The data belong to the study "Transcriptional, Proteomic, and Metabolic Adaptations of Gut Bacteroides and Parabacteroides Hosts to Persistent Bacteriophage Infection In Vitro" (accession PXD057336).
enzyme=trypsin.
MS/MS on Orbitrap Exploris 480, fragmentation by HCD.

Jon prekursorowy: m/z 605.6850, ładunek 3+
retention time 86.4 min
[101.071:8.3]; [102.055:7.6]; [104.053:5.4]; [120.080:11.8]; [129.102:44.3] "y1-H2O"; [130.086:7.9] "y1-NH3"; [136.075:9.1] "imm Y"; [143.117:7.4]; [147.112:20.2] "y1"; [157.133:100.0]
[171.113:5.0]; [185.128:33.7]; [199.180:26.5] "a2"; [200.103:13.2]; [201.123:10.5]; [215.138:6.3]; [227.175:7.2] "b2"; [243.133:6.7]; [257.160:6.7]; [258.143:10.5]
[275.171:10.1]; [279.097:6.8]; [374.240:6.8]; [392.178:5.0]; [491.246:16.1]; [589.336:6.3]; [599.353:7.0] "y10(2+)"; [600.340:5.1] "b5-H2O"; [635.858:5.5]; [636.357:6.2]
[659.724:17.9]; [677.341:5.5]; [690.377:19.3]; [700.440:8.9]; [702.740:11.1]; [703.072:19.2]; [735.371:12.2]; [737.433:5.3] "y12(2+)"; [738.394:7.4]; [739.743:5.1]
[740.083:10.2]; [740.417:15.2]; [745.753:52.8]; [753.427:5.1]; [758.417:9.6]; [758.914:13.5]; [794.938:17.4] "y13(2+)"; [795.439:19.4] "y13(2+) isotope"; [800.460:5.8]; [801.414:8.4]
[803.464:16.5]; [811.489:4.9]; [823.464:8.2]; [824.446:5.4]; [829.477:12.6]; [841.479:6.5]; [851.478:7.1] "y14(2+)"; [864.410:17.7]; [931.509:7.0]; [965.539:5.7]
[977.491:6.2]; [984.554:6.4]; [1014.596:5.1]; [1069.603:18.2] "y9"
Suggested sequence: LLDYIKPDVVHVLYK
How sure: 99%
PTMs: none
Error: -0.6 ppm
Matched intensity: 24%
Neutral mass: 1814.033 Da
Probably mixed in: GLKLEQATIEMLGTADK (3+, m/z 606.66): 171.113 is b2; 491.246 is y5; 735.371 is y7; 841.479 is b8; 864.410 is y8; 977.491 is y9